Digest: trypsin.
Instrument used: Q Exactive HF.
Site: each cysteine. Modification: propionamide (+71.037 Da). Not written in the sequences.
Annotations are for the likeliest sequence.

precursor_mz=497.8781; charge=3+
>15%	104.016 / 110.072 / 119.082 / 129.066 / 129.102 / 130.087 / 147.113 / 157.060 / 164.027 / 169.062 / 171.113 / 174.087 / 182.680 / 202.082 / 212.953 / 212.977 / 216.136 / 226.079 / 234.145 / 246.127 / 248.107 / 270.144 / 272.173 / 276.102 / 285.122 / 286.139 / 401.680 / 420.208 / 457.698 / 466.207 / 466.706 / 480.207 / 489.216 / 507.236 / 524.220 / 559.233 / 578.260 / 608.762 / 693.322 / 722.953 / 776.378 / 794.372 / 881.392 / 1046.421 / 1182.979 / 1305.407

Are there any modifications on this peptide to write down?
No reportable modification.

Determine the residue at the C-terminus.
Lysine, written K.

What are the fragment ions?
110.072: imm(H)
129.102: y1-H2O
130.087: y1-NH3
147.113: y1
248.107: a2
276.102: b2
286.139: int(VAD)
401.680: y7²⁺
489.216: y4-H2O
559.233: y10²⁺
578.260: y5
608.762: y11²⁺
1046.421: y9

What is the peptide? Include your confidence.
TCVADESHAGCEK (99%)